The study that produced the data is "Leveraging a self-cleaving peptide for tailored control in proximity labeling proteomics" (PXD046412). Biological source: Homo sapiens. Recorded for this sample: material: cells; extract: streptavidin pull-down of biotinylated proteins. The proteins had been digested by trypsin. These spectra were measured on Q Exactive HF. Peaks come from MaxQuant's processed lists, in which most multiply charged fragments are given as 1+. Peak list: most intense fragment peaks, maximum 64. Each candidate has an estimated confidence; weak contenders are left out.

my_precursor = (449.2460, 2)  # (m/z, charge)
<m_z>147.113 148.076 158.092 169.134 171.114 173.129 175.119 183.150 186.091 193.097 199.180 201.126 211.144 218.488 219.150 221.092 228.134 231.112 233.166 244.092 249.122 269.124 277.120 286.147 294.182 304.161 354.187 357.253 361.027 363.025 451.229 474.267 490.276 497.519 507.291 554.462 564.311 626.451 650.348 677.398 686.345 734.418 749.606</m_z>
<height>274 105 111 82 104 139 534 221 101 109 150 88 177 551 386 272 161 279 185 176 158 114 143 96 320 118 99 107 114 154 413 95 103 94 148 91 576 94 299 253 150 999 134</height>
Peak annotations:
158.092	y1-NH3
175.119	y1
193.097	a2
221.092	b2
286.147	y2-H2O
304.161	y2
451.229	y3
564.311	y4
677.398	y5
734.418	y6
Peptide matches:
1. YGLLFER [almost certain, 99%]
Calculated monoisotopic mass: 896.4756 Da
Explained intensity: 38%
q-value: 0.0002
Protein's organism: Homo sapiens
Measured neutral mass: 896.477 Da
Residues whose order the peaks leave open: none